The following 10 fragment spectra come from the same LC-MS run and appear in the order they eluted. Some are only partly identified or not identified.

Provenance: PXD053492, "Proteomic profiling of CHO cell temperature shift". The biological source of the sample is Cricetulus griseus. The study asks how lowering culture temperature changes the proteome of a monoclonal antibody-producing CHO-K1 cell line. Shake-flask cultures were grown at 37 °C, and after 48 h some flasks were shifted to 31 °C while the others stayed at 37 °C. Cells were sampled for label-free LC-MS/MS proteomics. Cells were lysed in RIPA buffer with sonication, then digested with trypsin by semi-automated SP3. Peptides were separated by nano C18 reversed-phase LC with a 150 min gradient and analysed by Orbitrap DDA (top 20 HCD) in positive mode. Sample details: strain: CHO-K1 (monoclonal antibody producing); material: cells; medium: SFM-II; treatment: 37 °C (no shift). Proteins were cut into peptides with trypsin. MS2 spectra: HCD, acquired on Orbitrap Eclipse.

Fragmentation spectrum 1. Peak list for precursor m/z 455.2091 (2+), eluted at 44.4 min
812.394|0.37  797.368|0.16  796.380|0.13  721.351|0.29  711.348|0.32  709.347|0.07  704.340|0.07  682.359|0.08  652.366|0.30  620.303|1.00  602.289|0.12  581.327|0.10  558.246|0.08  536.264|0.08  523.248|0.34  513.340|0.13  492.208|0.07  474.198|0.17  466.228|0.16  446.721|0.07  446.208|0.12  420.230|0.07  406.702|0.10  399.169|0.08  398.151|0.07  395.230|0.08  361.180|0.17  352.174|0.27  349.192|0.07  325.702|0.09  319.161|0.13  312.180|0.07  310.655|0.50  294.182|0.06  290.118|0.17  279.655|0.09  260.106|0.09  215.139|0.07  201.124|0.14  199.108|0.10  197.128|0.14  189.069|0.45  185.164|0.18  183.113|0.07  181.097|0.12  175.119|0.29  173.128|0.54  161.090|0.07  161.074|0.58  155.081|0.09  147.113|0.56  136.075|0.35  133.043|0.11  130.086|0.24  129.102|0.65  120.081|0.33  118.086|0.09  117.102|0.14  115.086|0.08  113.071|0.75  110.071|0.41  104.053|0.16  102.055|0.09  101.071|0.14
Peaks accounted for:
147.113	y1 +K
319.161	y3 +GD
466.228	y4 +F
523.248	y5 +G
620.303	y6 +P
310.655	y6 2+
721.351	y7 +T
361.180	y7 2+
189.069	b2 +GM
290.118	b3 +T
129.102	y1-H2O
130.086	y1-NH3
602.289	y6-H2O
352.174	y7-H2O 2+
161.074	a2
446.208	precursor-H2O 2+
155.081	PG internal
181.097	TP-H2O internal
199.108	TP internal
474.198	PGFGD internal
104.053	imm(M)
120.081	imm(F)
Assignment: GMTPGFGDK
Est. probability: 99%
Molecular formula: C39H60N10O13S
Bonds covered: 6 of 8
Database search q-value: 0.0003

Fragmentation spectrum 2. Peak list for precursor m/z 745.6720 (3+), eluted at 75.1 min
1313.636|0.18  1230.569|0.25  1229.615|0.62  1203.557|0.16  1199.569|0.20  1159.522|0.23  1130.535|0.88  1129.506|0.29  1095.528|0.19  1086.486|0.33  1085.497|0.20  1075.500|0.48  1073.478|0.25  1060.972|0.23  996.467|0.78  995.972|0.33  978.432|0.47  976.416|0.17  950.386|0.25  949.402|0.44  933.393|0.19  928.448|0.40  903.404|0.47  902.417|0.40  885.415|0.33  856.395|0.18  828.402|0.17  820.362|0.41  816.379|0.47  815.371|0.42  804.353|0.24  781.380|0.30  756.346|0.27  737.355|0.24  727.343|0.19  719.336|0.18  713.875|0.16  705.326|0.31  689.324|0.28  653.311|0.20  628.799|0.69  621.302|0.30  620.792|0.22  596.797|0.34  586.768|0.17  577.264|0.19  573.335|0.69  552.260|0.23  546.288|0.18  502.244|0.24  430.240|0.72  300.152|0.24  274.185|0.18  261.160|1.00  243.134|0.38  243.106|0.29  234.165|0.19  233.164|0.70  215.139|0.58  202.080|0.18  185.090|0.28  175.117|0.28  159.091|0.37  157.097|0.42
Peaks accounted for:
175.117	y1 +R
430.240	y4 +PSA
705.326	y7 +GAM[Oxidation]
820.362	y8 +D
949.402	y9 +E
1159.522	y11 +PL
628.799	y12 2+ +P
185.090	b2 +SP
978.432	b8
1075.500	b9 +P
586.768	b10 2+ +P
596.797	y12-CH4SO 2+
756.346	b13-H2O 2+
157.097	a2
159.091	imm(W)
Assignment: SPWSNKYDPPLEDGAM[Oxidation]PSAR selected as M+1
Est. probability: 90%
Molecular formula: C97H144N26O33S
Bonds covered: 9 of 19

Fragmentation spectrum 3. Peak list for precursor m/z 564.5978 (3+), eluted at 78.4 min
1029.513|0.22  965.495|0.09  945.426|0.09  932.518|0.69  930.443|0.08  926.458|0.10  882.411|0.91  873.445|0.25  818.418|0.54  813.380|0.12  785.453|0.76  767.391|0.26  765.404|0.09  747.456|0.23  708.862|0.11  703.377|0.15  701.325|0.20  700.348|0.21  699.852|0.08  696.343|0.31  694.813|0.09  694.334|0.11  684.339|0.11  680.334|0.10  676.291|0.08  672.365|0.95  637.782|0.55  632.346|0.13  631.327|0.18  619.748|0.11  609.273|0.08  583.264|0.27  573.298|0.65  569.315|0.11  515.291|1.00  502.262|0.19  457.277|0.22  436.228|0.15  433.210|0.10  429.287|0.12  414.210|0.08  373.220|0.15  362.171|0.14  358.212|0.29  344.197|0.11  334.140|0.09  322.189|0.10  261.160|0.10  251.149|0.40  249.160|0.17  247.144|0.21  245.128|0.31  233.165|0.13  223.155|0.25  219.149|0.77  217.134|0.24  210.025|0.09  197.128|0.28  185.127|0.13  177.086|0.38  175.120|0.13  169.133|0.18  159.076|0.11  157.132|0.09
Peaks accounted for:
177.086	y2 +SA
251.149	b2 +HL
414.210	b3 +Y
701.325	b6 +TAD
609.273	b10 2+
637.782	b11 2+ +G
159.076	y2-H2O
223.155	a2
Assignment: HLYTADMFTHGIQSA
Est. probability: 70%

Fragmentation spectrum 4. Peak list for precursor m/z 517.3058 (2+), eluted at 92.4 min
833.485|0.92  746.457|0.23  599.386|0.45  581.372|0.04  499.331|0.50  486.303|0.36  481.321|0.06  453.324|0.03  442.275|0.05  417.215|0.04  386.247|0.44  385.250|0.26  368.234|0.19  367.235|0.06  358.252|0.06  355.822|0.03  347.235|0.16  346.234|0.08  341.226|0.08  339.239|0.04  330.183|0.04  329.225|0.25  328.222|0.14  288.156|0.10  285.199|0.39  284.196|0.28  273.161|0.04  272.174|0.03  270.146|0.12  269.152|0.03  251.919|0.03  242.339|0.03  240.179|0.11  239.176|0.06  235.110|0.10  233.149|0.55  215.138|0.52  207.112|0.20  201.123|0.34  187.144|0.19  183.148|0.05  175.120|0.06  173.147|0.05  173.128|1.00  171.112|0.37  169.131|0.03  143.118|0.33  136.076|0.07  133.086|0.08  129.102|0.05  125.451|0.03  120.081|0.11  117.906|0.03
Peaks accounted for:
175.120	y1 +R
385.250	y3 +PL
486.303	y4 +T
599.386	y5 +L
746.457	y6 +F
833.485	y7 +S
201.123	b2 +SL
288.156	b3 +S
368.234	y3-NH3
581.372	y5-H2O
270.146	b3-H2O
417.215	b4-H2O
173.128	a2
187.144	LT-CO internal
207.112	SF-CO internal
215.138	LT internal
235.110	SF internal
120.081	imm(F)
Assignment: SLSFLTPLR
Est. probability: 99%
Molecular formula: C48H80N12O13
Bonds covered: 6 of 8
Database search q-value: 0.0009

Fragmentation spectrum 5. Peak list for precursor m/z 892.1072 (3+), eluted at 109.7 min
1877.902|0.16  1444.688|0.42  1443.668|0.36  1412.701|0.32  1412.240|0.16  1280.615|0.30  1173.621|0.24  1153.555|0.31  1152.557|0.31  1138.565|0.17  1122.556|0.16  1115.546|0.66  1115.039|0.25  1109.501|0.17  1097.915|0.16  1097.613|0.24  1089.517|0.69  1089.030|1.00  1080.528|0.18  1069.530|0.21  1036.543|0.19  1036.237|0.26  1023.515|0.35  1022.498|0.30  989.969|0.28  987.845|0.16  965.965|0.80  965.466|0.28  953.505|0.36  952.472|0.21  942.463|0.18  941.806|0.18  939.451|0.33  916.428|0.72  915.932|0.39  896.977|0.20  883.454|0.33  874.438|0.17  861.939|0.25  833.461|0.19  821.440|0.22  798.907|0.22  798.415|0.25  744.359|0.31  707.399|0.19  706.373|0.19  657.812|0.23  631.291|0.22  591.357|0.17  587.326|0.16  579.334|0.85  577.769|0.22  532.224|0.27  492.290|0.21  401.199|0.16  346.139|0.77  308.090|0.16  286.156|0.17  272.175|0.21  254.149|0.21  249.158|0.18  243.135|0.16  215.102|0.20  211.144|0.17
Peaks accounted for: nothing assigned
Assignment: unknown

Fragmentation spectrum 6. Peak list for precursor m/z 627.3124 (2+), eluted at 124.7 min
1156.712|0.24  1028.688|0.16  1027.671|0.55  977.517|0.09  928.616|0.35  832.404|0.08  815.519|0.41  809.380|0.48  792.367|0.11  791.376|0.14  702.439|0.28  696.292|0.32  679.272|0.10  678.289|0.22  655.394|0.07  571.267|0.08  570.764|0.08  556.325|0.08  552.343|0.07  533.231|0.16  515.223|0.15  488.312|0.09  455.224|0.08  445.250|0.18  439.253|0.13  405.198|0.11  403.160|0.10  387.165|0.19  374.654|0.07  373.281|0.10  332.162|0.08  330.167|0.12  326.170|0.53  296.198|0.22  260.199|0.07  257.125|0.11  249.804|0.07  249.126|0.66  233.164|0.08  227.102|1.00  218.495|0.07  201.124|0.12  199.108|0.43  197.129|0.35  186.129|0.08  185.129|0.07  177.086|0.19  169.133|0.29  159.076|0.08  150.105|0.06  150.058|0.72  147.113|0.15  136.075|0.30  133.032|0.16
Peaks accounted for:
150.058	y1 +M
249.126	y2 +V
445.250	y4 +PV
977.517	y8
533.231	b4
696.292	b5 +Y
809.380	b6 +L
387.165	b3-H2O
515.223	b4-H2O
678.289	b5-H2O
679.272	b5-NH3
791.376	b6-H2O
792.367	b6-NH3
296.198	PVV internal
136.075	imm(Y)
Assignment: EFQQYLPVVM
Est. probability: 99%
Molecular formula: C59H88N12O16S
Bonds covered: 6 of 9
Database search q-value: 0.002

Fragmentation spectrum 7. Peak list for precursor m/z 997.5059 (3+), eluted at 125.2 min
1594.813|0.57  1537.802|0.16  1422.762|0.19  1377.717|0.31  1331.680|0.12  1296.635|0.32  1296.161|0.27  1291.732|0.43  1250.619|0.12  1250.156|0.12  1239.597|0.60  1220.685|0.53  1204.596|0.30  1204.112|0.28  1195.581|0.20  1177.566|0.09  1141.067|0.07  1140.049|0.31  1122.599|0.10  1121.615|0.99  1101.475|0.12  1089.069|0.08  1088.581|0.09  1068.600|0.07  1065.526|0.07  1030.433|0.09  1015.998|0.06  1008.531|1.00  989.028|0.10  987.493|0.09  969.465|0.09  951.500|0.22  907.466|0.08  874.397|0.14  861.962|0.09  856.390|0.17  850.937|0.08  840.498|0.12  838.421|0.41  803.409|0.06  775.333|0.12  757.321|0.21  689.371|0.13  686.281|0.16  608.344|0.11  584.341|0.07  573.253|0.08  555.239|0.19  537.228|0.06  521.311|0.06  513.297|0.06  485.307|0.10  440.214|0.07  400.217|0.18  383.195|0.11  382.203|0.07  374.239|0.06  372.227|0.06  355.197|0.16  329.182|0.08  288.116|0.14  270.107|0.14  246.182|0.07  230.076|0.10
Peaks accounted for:
840.498	y7
1068.600	y9 +LD
1377.717	y12 +PPD
689.371	y12 2+
850.937	y15 2+ +GEH
907.466	y16 2+ +L
1140.049	y20 2+
1204.112	y21 2+ +Q
1239.597	y22 2+ +A
1296.161	y23 2+ +L
1331.680	y24 2+ +A
329.182	b4
400.217	b5 +A
513.297	b6 +L
584.341	b7 +A
1177.566	b12
355.197	y6-H2O 2+
1195.581	y21-NH3 2+
382.203	b5-H2O
485.307	a6
Assignment: LGGTALAQCFSQLGEHPPDLDLPENLVR
Est. probability: 90%
Molecular formula: C131H208N36O42S
Bonds covered: 10 of 27
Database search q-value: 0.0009

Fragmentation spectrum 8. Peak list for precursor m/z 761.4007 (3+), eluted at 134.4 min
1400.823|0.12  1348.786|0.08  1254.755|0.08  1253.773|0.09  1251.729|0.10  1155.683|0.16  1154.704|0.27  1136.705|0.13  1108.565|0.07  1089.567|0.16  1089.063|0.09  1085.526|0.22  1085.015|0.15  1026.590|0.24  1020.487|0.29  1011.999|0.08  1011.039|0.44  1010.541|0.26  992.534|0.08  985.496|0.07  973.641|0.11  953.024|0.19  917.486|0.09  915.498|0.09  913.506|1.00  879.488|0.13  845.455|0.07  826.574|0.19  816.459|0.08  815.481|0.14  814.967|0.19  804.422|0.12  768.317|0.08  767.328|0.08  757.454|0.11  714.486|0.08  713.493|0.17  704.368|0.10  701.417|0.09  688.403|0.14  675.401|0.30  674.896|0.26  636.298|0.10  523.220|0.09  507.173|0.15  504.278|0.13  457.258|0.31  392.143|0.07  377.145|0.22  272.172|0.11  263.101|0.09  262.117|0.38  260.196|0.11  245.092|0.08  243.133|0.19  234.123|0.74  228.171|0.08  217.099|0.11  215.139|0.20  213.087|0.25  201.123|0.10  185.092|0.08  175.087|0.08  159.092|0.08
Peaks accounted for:
504.278	y5
688.403	y7 +AI
816.459	y8 +Q
913.506	y9 +P
457.258	y9 2+
1026.590	y10 +I
1154.704	y11 +K
1253.773	y12 +V
1400.823	y13 +F
757.454	y14 2+ +I
814.967	y15 2+ +D
879.488	y16 2+ +E
953.024	y17 2+ +F
1010.541	y18 2+ +D
262.117	b2 +NF
377.145	b3 +D
245.092	b2-NH3
234.123	a2
228.171	VK internal
263.101	FD internal
392.143	DFE internal
507.173	DFED internal
1011.039	y18 2+ isotope
Assignment: NFDFEDIFVKIPQAIAQASK selected as M+1
Est. probability: 99%
Molecular formula: C106H161N25O31
Bonds covered: 13 of 19
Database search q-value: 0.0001

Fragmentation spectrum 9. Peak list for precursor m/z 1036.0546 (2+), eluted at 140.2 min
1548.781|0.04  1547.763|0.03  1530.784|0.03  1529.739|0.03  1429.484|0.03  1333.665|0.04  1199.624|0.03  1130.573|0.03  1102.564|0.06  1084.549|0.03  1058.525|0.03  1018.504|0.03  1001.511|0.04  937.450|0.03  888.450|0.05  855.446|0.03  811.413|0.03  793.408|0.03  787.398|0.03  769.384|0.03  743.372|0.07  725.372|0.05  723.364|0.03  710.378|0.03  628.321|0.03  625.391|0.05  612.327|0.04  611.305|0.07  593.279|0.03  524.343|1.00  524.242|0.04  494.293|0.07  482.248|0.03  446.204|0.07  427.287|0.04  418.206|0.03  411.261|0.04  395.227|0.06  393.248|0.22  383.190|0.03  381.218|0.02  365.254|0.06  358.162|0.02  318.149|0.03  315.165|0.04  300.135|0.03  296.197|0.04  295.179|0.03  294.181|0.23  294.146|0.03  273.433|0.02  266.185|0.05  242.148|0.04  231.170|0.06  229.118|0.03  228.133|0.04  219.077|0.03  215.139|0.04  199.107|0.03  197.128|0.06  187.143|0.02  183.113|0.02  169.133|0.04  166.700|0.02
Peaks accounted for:
231.170	y2 +VL
427.287	y4 +PV
524.343	y5 +P
625.391	y6 +T
219.077	b2 +MS
318.149	b3 +V
446.204	b4 +Q
743.372	b7 +PTV
1333.665	b13
1547.763	b15 +IT
300.135	b3-H2O
725.372	b7-H2O
1529.739	b15-H2O
169.133	PV-CO internal
187.143	IT-CO internal
197.128	PV internal
199.107	PT internal
215.139	IT internal
228.133	VQ internal
294.181	PPV internal
296.197	PVV internal
315.165	SVQ internal
393.248	PPVV internal
395.227	TPPV internal
Assignment: MSVQPTVSLGGFEITPPVVL
Est. probability: 90%
Molecular formula: C95H155N21O28S
Bonds covered: 9 of 19
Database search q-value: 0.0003

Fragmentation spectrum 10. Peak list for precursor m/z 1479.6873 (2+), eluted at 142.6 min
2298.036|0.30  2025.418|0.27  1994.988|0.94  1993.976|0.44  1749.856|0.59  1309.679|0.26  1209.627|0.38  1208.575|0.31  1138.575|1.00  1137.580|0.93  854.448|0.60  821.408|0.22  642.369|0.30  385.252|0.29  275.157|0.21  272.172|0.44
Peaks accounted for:
272.172	y2 +PR
385.252	y3 +L
642.369	y5 +WA
854.448	y7 +PD
1137.580	y9 +PW
1309.679	y11 +TA
1749.856	y15
1993.976	y17 +PF
1138.575	y9 isotope
1994.988	y17 isotope
Assignment: LLDDGFGMDPFPDDLTAPWPDWALPR selected as M+1
Est. probability: 90%
Molecular formula: C138H193N31O40S
Bonds covered: 8 of 25
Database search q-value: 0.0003